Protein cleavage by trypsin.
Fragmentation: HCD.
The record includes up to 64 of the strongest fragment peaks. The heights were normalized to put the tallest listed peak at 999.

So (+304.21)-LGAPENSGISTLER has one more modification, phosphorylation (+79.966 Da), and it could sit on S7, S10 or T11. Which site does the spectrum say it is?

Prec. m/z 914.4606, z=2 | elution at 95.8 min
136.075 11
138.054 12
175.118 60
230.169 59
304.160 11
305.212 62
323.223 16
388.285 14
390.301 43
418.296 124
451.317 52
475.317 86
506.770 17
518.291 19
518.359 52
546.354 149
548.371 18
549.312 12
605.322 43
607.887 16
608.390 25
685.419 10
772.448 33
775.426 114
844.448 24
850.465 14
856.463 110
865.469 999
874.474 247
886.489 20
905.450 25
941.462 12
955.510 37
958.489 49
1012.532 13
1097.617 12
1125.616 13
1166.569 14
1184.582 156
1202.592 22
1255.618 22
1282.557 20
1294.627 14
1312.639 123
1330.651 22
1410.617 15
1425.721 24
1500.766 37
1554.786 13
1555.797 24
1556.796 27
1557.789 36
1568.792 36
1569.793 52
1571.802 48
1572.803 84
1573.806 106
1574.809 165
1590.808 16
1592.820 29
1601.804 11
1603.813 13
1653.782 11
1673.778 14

S7 is the modified position, so the peptide reads (+304.21)-LGAPENS(+79.97)GISTLER. Placement on S7 fits y5 at 605.322 and y7 at 775.426; placement on S10 does not. y4 at 518.291, y5 at 605.322 and y7 at 775.426 will fit S7 but will not fit T11.

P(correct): 99%
Annotated peaks: 175.118 is y1, 304.160 is y2, 305.212 is cleaved tag, 390.301 is a1, 418.296 is b1, 475.317 is b2, 518.291 is y4, 518.359 is a3, 546.354 is b3, 605.322 is y5, 772.448 is b5, 775.426 is y7, 844.448 is y8-H3PO4, 865.469 is p-H3PO4++, 886.489 is b6, 905.450 is p-H2O++, 955.510 is b7-H3PO4, 958.489 is y9-H3PO4, 1012.532 is b8-H3PO4, 1125.616 is b9-H3PO4, 1184.582 is y11-H3PO4, 1255.618 is y12-H3PO4, 1282.557 is y11, 1312.639 is y13-H3PO4, 1410.617 is y13, 1653.782 is b13